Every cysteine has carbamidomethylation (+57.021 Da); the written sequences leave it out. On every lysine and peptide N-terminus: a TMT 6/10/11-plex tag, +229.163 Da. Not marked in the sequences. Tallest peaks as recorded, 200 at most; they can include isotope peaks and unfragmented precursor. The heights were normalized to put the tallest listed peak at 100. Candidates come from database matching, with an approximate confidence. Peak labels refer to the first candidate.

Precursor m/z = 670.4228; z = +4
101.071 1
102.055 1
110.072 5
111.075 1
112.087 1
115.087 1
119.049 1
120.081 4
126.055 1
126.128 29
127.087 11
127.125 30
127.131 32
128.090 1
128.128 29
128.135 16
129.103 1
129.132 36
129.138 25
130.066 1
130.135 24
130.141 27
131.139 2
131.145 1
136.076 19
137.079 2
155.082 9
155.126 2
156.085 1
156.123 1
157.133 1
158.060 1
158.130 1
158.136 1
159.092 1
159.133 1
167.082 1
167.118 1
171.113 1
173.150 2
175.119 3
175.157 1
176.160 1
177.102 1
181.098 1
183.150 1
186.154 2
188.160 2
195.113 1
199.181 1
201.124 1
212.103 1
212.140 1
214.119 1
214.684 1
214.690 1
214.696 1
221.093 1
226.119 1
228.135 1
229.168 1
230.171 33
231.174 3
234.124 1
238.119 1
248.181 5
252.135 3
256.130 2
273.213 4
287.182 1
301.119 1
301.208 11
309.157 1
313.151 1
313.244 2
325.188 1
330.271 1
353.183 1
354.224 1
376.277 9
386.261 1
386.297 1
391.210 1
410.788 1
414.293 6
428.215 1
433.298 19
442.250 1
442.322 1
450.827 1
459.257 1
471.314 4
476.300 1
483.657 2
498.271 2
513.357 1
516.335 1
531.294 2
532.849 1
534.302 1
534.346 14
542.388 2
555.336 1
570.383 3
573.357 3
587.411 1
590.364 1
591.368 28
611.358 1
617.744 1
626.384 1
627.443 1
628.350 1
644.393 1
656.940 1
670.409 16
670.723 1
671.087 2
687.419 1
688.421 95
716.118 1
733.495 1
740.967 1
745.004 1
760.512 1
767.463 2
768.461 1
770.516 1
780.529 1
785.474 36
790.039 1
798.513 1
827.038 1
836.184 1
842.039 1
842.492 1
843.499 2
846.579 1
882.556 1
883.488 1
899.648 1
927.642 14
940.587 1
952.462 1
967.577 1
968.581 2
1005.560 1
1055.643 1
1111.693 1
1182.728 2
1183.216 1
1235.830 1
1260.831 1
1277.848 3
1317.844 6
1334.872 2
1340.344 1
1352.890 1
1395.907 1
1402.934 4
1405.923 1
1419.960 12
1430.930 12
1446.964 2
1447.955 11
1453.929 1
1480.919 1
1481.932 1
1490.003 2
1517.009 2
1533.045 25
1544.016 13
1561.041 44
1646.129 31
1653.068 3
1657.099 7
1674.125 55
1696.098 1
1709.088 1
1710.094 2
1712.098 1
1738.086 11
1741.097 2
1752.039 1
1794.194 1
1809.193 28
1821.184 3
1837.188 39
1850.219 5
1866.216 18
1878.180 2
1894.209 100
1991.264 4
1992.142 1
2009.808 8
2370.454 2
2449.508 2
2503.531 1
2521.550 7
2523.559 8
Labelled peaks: 376.277 is y1 +K, 433.298 is y2 +G, 534.346 is y3 +T, 591.368 is y4 +G, 688.421 is y5 +P, 785.474 is y6 +P, 842.492 is y7 +G, 1005.560 is y8 +Y, 1752.039 is y15, 301.208 is b1 +A, 414.293 is b2 +I, 471.314 is b3 +G, 570.383 is b4 +V, 927.642 is b5 +K, 1277.848 is b8 +PPR, 1334.872 is b9 +G, 1447.955 is b10 +I, 1561.041 is b11 +L, 1674.125 is b12 +L, 1837.188 is b13 +Y, 1894.209 is b14 +G, 1991.264 is b15 +P, 516.335 is y3-H2O, 573.357 is y4-H2O, 287.182 is y4-H2O^2, 767.463 is y6-H2O, 1260.831 is b8-NH3, 1317.844 is b9-NH3, 1430.930 is b10-NH3, 1544.016 is b11-NH3, 1657.099 is b12-NH3, 273.213 is a1, 386.297 is a2, 542.388 is a4, 899.648 is a5, 1419.960 is a10, 1533.045 is a11, 1646.129 is a12, 1809.193 is a13, 1866.216 is a14, 127.087 is internal GP-CO, 155.082 is internal GP, 167.118 is internal PP-CO, 171.113 is internal IG, 195.113 is internal PP, 221.093 is internal YG, 238.119 is internal PGT-H2O, 252.135 is internal GPP, 256.130 is internal PGT, 309.157 is internal GPPG, 313.151 is internal PGTG, 353.183 is internal PPGT, 627.443 is internal IGVK, 112.087 is immonium R-NH3, 136.076 is immonium Y, 230.171 is whole tag, 126.128 is reporter ion, 127.125 is reporter ion, 127.131 is reporter ion, 128.128 is reporter ion, 128.135 is reporter ion, 129.132 is reporter ion, 129.138 is reporter ion, 130.135 is reporter ion, 130.141 is reporter ion, 131.139 is reporter ion, 131.145 is reporter ion, 128.090 is internal GP-CO iso1, 137.079 is immonium Y iso1, 156.085 is internal GP iso1, 231.174 is whole tag iso1, 768.461 is y6-H2O iso1
Candidate peptides:
  AIGVKPPRGILLYGPPGTGK, 0.99
Theoretical neutral mass: 2677.6616 Da | Precursor mass error: +0.2 ppm | Intensity explained: 84% | Bonds covered: 17 of 19 | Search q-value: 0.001 | Source protein: Transitional endoplasmic reticulum ATPase (VCP, P55072) | Position in protein: 232-251 | Taxon: Homo sapiens | Observed mass: 2677.662 Da

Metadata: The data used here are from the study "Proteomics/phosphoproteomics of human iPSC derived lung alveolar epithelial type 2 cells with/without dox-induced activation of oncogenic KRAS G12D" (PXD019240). The sample derives from Homo sapiens. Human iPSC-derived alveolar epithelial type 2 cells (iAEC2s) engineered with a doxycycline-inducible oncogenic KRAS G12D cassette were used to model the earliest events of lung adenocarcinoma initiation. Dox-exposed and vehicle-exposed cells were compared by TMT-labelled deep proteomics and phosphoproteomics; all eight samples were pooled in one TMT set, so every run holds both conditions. Recorded for this sample: strain: iPSC line with NKX2-1 GFP and SFTPC tdTomato reporters; material: iPSC-derived alveolar epithelial type 2 cells; genotype: doxycycline-inducible KRAS G12D in AAVS1; extract: whole proteome; tmt mix: doxycycline vs vehicle. The peptides result from digestion with trypsin. Recorded on Q Exactive HF-X. The software merged each recognised isotope cluster into one peak at charge 1.